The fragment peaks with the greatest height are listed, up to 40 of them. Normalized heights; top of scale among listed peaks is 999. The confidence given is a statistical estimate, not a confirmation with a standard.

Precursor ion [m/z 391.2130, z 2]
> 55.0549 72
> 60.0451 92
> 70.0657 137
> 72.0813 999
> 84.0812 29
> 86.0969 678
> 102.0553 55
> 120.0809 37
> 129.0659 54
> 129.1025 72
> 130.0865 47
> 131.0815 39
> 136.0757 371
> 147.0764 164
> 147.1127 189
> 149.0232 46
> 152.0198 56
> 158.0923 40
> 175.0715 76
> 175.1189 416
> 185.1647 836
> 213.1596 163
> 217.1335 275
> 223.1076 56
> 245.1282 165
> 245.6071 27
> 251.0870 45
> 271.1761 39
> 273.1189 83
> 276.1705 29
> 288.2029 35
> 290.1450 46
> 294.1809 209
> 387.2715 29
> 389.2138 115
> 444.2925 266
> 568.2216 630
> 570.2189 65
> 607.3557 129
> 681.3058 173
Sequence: SSYGVLR (almost certain)
PTMs: none
Intensity explained: 61%
Bond coverage: 5 of 6
Measured neutral mass: 780.411 Da
Residues the ladder does not order: none
What each peak is: 175.1189 y1 | 288.2029 y2 | 387.2715 y3 | 444.2925 y4 | 607.3557 y5 | 175.0715 b2 | 158.0923 y1-NH3 | 271.1761 y2-NH3 | 60.0451 a1 | 147.0764 a2 | 185.1647 int. VL-CO | 213.1596 int. VL | 72.0813 V immonium | 86.0969 L/I immonium | 136.0757 Y immonium

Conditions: The sample was taken from Segatella baroniae B14. Protease for the digest: trypsin. Fragmentation was carried out by HCD, with Q Exactive HF as the instrument.